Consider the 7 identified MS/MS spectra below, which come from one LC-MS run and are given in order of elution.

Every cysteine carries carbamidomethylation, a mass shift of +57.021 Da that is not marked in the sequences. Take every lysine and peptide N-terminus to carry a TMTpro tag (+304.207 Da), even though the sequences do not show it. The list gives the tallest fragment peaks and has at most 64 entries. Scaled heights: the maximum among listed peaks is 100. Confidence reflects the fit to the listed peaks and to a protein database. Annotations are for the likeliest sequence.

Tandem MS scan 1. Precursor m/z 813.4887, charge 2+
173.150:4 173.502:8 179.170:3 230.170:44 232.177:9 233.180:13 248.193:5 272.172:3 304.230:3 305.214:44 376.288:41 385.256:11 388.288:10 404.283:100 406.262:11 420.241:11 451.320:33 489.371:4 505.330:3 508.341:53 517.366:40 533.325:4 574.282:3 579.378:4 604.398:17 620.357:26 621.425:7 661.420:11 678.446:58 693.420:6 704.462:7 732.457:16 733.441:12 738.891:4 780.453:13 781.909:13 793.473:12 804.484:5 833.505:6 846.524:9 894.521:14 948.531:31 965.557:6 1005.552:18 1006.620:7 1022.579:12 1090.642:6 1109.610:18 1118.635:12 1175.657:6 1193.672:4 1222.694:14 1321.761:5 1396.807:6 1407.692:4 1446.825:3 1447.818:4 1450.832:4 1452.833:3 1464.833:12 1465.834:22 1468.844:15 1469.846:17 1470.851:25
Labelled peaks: 451.320: y1; 579.378: y2; 693.420: y3; 780.453: y4; 1006.620: y6; 406.262: b1; 505.330: b2; 620.357: b3; 733.441: b4; 846.524: b5; 1175.657: b8; 804.484: precursor-H2O^2; 305.214: cleaved tag
Candidate sequences:
  TVDLISNQK: 90%
Bonds covered: 8 of 8 | Protein: Spectrin, beta, non-erythrocytic 4 (Sptbn4, A0A0G2K677) | Stretches of unproven order: none

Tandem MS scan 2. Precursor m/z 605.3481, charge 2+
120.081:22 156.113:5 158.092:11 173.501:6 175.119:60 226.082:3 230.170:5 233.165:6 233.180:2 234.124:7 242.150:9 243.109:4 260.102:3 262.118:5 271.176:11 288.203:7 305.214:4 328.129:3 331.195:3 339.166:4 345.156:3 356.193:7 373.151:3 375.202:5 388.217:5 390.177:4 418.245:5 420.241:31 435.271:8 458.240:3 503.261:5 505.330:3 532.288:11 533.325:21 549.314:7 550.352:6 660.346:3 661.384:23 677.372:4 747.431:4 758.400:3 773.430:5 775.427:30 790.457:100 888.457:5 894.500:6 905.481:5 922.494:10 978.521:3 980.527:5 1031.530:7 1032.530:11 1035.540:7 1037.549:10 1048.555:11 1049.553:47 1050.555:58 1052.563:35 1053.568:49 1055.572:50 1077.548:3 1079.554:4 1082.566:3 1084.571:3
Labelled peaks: 175.119: y1; 288.203: y2; 435.271: y3; 549.314: y4; 677.372: y5; 790.457: y6; 420.241: b1; 533.325: b2; 661.384: b3; 775.427: b4; 922.494: b5; 158.092: y1-NH3; 271.176: y2-NH3; 418.245: y3-NH3; 532.288: y4-NH3; 660.346: y5-NH3; 773.430: y6-NH3; 758.400: b4-NH3; 505.330: a2; 747.431: a4; 894.500: a5; 234.124: int NF-CO; 242.150: int LQ; 243.109: int QN; 262.118: int NF; 356.193: int LQN; 375.202: int NFL; 390.177: int QNF; 503.261: int LQNF; 120.081: immonium F; 305.214: cleaved tag
Candidate sequences:
  DLQNFLR: 99%
Bonds covered: 6 of 6 | Stretches of unproven order: none

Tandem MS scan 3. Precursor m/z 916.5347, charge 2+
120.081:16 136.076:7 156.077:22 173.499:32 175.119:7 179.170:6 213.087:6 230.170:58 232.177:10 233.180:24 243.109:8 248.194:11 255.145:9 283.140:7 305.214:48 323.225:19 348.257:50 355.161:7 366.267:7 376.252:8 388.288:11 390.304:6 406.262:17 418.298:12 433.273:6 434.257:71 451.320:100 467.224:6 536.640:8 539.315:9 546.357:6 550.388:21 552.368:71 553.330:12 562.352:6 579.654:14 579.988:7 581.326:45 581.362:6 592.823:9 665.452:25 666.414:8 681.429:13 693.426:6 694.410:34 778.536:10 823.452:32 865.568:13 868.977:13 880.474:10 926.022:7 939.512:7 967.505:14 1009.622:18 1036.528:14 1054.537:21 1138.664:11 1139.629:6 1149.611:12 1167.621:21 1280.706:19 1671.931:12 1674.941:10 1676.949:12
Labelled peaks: 451.320: y1; 552.368: y2; 665.452: y3; 778.536: y4; 865.568: y5; 1009.622: y7; 1138.664: y8; 434.257: b1; 581.326: b2; 694.410: b3; 823.452: b4; 880.474: b5; 967.505: b6; 1054.537: b7; 1167.621: b8; 1280.706: b9; 1036.528: b7-H2O; 1149.611: b8-H2O; 406.262: a1; 553.330: a2; 666.414: a3; 939.512: a6; 1139.629: a8; 120.081: immonium F; 305.214: cleaved tag
Candidate sequences:
  EFLEGSSLITK: 99%
Bonds covered: 10 of 10 | Protein: SLIT-ROBO Rho GTPase-activating protein 1 (Srgap1, F1M287) | Stretches of unproven order: none

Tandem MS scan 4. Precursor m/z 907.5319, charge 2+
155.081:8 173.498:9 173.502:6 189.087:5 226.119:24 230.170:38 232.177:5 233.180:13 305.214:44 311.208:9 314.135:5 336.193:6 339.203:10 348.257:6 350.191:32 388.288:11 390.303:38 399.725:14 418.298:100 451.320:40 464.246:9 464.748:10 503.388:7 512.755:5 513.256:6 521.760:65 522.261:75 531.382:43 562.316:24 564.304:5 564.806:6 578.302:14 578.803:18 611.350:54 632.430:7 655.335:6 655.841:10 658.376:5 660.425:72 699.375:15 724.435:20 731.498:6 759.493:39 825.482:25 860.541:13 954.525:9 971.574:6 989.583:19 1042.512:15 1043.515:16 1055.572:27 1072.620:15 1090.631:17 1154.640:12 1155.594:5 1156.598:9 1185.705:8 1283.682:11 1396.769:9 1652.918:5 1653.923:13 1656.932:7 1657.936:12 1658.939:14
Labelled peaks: 451.320: y1; 611.350: y2; 724.435: y3; 825.482: y4; 954.525: y5; 1055.572: y6; 1154.640: y7; 1283.682: y8; 1396.769: y9; 418.298: b1; 531.382: b2; 660.425: b3; 759.493: b4; 860.541: b5; 989.583: b6; 1090.631: b7; 971.574: b6-H2O; 1072.620: b7-H2O; 1185.705: b8-H2O; 390.303: a1; 503.388: a2; 632.430: a3; 731.498: a4; 305.214: cleaved tag
Candidate sequences:
  LIEVTETICK: 99%
Bonds covered: 9 of 9 | Stretches of unproven order: none

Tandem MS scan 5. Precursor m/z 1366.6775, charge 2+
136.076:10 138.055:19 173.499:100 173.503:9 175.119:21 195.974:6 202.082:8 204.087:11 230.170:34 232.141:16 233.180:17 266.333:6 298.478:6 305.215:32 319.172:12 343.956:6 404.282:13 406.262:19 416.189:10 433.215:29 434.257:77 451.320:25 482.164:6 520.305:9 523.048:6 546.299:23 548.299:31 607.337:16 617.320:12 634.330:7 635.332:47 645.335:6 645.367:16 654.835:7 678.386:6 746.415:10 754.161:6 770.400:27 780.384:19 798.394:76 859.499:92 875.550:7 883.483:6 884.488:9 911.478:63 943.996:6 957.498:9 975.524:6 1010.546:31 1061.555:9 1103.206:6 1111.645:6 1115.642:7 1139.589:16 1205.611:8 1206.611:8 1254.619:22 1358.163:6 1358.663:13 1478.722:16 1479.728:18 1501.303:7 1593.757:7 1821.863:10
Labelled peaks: 175.119: y1; 232.141: y2; 319.172: y3; 433.215: y4; 546.299: y5; 645.367: y6; 746.415: y7; 859.499: y8; 1061.555: y10; 1205.611: y12; 1478.722: y14; 1593.757: y15; 1821.863: y17; 434.257: b1; 548.299: b2; 635.332: b3; 798.394: b4; 911.478: b5; 1010.546: b6; 1139.589: b7; 1254.619: b8; 416.189: y4-NH3; 957.498: y9-NH3; 617.320: b3-H2O; 780.384: b4-H2O; 406.262: a1; 520.305: a2; 607.337: a3; 770.400: a4; 883.483: a5; 1358.163: precursor-NH3^2; 202.082: int NS; 136.076: immonium Y; 305.215: cleaved tag; 1206.611: y12 M+1; 1358.663: precursor-NH3^2 M+1; 1479.728: y14 M+1
Candidate sequences:
  ENSYIVEDICSGSDLTVINSGR: 90%
Bonds covered: 18 of 21 | Protein: Phospholipid phosphatase-related protein type 4 (Plppr4, G3V864) | Stretches of unproven order: I9-C10, S11-G12, S13-D14

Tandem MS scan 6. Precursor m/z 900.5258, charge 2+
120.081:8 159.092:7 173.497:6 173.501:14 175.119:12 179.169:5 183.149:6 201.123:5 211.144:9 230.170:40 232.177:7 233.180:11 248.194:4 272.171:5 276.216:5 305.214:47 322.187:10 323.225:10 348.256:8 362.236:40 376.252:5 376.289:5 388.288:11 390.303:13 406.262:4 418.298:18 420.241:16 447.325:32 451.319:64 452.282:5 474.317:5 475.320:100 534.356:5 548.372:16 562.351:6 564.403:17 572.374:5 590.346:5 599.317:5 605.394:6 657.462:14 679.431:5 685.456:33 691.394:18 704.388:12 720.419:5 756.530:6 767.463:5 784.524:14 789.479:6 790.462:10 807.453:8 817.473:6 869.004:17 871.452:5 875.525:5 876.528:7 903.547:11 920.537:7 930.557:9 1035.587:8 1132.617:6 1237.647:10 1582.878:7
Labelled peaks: 451.319: y1; 564.403: y2; 679.431: y3; 418.298: b1; 475.320: b2; 562.351: b3; 691.394: b4; 790.462: b5; 903.547: b6; 390.303: a1; 447.325: a2; 534.356: a3; 305.214: cleaved tag
Candidate sequences:
  LGSEVLMSDLK: 99%
Bonds covered: 9 of 10 | Protein: SLIT and NTRK-like family, member 1 (Slitrk1, D3Z8D8) | Stretches of unproven order: M7-S8

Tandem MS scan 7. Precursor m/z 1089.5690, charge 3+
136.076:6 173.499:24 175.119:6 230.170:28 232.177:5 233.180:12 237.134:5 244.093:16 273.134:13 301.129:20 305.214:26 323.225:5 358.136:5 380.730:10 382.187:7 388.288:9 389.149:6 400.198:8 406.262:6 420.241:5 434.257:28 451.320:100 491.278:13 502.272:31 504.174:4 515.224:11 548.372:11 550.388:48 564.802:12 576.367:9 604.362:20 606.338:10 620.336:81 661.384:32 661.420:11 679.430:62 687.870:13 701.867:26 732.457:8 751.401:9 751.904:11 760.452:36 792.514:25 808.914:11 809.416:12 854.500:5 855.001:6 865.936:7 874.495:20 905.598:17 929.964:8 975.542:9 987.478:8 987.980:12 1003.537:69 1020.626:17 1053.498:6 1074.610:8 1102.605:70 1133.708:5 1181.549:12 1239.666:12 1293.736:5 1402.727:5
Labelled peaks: 451.320: y1; 550.388: y2; 679.430: y3; 792.514: y4; 905.598: y5; 1020.626: y6; 1133.708: y7; 1293.736: y8; 434.257: b1; 491.278: b2; 604.362: b3; 661.384: b4; 760.452: b5; 874.495: b6; 1003.537: b7; 1102.605: b8; 1239.666: b9; 620.336: b9^2; 1402.727: b10; 701.867: b10^2; 751.401: b11^2; 808.914: b12^2; 865.936: b13^2; 929.964: b14^2; 987.478: b15^2; 1181.549: b18^2; 661.420: y3-H2O; 406.262: a1; 576.367: a3; 732.457: a5; 975.542: a7; 1074.610: a8; 237.134: int VH; 244.093: int NE; 273.134: int HY-CO; 301.129: int HY; 358.136: int DNQ; 389.149: int DCI; 400.198: int VHY; 504.174: int DCID; 515.224: int HYVD; 136.076: immonium Y; 305.214: cleaved tag; 751.904: b11^2 M+1; 809.416: b12^2 M+1; 987.980: b15^2 M+1
Candidate sequences:
  EGLGVNEVHYVDNQDCIDLIEVK: 99%
Bonds covered: 22 of 22 | Stretches of unproven order: none

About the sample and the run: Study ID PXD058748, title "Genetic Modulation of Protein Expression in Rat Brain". Sample: Rattus norvegicus. The sample: material: whole brain. The sample was digested using trypsin. How were the spectra acquired? On Orbitrap Fusion, using HCD.